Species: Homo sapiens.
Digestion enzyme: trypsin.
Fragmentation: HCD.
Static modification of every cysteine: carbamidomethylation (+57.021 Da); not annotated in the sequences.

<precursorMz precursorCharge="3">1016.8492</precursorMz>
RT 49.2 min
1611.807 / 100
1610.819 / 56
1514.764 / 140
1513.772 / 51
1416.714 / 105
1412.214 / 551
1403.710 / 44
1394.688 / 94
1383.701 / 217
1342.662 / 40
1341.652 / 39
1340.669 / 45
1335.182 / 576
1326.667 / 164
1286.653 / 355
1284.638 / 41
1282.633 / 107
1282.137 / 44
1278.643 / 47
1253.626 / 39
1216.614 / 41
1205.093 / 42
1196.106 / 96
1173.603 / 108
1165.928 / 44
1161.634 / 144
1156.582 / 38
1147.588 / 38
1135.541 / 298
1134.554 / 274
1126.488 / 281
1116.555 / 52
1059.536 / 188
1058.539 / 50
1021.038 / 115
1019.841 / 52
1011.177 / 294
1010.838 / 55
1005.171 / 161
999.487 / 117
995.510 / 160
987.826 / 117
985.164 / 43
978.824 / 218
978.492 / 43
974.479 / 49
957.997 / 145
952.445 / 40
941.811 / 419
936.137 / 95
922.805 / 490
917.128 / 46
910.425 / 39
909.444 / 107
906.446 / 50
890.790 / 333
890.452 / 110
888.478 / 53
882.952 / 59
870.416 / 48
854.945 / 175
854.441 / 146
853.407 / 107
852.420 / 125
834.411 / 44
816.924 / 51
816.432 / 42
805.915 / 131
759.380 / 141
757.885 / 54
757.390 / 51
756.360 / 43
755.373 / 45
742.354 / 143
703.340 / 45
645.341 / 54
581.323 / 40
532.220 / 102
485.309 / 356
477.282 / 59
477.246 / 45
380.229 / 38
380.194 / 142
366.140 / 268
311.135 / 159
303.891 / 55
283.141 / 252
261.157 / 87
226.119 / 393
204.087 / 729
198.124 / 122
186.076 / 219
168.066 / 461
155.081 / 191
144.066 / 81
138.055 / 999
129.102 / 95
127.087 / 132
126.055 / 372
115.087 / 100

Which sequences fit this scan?
PQGPPPQ[Deamidated]GGNKPQGPPPPGKPQGPPPQGDNK
ID confidence: 0.90
Close rivals: PQGPPPQGGN[Deamidated]KPQGPPPPGKPQGPPPQGDNK (0.05)
These differ only in where the modification sits.

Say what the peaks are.
129.102  y1-H2O
198.124  a2
226.119  b2
261.157  y2
283.141  b3
380.194  b4
380.229  int. PPGK
477.246  b5
477.282  int. PPPGK
703.340  b7
742.354  b8-H2O
755.373  y7
757.390  y15^2
757.885  y15^2 13C
759.380  b16-H2O^2
805.915  y16^2
816.924  b17^2
834.411  y8-H2O
852.420  y8
854.441  y17^2
854.945  y17^2 13C
882.952  y18^2
909.444  y9
922.805  y28^3
941.811  y29^3
957.997  b20^2
995.510  y20^2
1010.838  precursor-H2O^3
1011.177  precursor-NH3^3
1059.536  b11
1116.555  y11-H2O
1134.554  y11
1147.588  b24^2
1156.582  b12
1173.603  y24^2
1196.106  b25^2
1284.638  b13
1286.653  y26^2
1326.667  y27-NH3^2
1335.182  y27^2
1341.652  b14
1342.662  b14 13C
1383.701  y28^2
1394.688  b29^2
1403.710  y29-NH3^2
1412.214  y29^2
1416.714  y14
1513.772  y15
1610.819  y16